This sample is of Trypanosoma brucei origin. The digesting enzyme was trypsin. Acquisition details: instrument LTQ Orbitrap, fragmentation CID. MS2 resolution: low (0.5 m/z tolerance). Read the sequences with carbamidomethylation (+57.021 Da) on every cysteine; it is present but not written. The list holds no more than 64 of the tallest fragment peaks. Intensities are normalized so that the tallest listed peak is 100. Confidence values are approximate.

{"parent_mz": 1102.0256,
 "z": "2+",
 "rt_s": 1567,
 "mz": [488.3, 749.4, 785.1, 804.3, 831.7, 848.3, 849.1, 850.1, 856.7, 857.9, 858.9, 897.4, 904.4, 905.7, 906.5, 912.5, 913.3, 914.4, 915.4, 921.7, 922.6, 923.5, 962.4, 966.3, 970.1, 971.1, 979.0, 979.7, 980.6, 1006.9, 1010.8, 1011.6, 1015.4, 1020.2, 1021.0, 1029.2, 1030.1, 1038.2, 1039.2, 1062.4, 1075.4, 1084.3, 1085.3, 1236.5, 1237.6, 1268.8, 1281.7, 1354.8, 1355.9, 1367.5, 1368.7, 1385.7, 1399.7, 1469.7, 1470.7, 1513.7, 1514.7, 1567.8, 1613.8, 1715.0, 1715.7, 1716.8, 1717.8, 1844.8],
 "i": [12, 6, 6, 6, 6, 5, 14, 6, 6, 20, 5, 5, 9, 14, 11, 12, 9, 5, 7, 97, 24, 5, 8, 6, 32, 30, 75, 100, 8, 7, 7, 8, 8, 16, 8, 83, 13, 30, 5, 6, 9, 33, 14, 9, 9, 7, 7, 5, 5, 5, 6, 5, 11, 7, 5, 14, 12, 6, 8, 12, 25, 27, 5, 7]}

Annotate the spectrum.
921.7 (y15^2), 1029.2 (b17^2), 979.0 (y16^2), 970.1 (y16-18^2), 1716.8 (b14+i), 1715.7 (b14), 1020.2 (b17-18^2), 1513.7 (y12), 488.3 (y4), 912.5 (y15-18^2), 1514.7 (y12+i), 1399.7 (y11), 904.4 (y7-18), 1236.5 (y10), 1281.7 (b11), 1844.8 (b15), 749.4 (y6-17), 804.3 (b7)

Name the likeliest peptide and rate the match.
1. MDDKTVNYGQERYDEIVK	0.99